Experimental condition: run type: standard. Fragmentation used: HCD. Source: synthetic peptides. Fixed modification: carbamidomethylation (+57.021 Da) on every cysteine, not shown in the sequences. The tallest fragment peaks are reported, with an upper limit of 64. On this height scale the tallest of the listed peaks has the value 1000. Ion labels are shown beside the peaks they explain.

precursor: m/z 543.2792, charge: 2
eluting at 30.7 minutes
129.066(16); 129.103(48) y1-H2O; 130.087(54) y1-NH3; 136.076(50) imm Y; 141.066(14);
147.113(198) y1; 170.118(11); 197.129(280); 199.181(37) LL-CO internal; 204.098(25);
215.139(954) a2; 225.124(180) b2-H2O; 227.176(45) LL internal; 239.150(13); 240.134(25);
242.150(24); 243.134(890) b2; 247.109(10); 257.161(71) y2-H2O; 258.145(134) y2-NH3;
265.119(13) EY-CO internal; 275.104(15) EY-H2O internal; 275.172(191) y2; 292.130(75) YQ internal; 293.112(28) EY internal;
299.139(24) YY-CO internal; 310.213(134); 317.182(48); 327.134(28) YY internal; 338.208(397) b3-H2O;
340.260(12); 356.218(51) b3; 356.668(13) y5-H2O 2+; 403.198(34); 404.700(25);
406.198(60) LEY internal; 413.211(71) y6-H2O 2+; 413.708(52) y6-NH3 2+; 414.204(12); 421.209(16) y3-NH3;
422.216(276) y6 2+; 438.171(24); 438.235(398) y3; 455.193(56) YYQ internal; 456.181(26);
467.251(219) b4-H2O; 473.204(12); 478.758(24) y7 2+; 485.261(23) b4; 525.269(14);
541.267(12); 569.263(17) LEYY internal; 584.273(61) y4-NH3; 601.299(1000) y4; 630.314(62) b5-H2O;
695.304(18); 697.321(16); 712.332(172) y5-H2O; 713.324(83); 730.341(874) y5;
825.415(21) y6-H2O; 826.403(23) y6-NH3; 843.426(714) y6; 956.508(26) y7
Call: ELLEYYQK
Assignment confidence: 99%
Also possible: none close
Elemental formula: C51H76N10O16
Matched intensity: 90%
Order taken from the database: none